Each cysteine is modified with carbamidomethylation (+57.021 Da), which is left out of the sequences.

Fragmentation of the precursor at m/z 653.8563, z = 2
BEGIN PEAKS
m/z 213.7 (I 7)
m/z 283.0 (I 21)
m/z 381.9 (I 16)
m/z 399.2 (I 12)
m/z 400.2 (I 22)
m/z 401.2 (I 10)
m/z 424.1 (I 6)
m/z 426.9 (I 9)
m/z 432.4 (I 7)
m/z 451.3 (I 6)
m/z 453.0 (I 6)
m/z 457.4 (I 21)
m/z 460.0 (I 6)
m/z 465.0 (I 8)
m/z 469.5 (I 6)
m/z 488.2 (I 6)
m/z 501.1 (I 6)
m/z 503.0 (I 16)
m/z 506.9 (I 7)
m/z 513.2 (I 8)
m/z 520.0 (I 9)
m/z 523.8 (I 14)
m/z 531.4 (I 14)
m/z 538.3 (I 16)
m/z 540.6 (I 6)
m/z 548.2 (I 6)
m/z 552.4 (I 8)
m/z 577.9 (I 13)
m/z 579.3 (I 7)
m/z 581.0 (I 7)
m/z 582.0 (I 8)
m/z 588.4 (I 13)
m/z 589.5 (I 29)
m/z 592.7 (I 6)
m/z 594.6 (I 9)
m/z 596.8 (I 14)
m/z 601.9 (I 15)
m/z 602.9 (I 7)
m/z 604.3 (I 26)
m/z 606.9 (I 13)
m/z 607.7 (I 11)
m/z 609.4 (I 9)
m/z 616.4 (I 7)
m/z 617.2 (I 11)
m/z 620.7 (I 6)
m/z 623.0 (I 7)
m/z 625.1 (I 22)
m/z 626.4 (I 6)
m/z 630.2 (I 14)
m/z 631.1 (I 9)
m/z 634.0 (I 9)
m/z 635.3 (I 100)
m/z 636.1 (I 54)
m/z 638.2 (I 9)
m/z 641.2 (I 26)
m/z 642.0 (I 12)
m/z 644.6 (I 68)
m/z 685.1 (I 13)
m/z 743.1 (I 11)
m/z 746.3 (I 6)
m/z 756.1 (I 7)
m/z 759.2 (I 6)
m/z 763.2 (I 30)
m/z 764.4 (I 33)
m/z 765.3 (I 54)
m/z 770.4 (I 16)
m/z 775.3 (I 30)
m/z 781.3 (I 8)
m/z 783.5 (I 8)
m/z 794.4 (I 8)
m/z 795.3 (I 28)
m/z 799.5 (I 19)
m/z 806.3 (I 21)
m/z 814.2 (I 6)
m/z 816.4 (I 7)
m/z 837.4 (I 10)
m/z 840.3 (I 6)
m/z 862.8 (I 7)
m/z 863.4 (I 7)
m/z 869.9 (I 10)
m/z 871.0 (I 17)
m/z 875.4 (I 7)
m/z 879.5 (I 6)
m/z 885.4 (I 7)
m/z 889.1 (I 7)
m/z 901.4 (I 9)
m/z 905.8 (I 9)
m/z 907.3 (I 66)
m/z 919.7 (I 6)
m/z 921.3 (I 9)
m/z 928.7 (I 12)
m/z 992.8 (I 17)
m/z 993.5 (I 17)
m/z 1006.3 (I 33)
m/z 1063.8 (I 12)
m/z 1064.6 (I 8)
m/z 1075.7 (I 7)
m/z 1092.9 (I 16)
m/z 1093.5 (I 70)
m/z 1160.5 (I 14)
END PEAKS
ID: NVSVTTTFGPGVK, probability 99%
Mods: none | Chemical formula: C58H95N15O19 | Theoretical neutral mass: 1305.6929 Da | Precursor mass error: +4.0 ppm | Explained intensity: 24% | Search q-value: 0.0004 | Protein match: Large ribosomal subunit protein uL1 (rplA, A0A2T5IJB3) | Protein positions: 211-223 | Species: Trichococcus patagoniensis
Ion assignments: b3-18 at 283.0; y4 or b4 at 400.2; b5 at 501.1; y12^2 at 596.8; y6 at 604.3; precursor-18^2 at 644.6; y8 at 806.3; y9 or b9 at 907.3; y10 at 1006.3; y11 at 1093.5; b12 at 1160.5

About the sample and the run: The biological source of the sample is Trichococcus patagoniensis. Recorded for this sample: strain: DSM 18806T; material: cells; treatment: growth at 0 °C; extract: French press lysate, in-gel tryptic digest; fraction: gel slice c. Proteolysis: trypsin. Instrument: LTQ Orbitrap (fragmentation by CID). The fragment scans are low resolution (about ±0.5 m/z).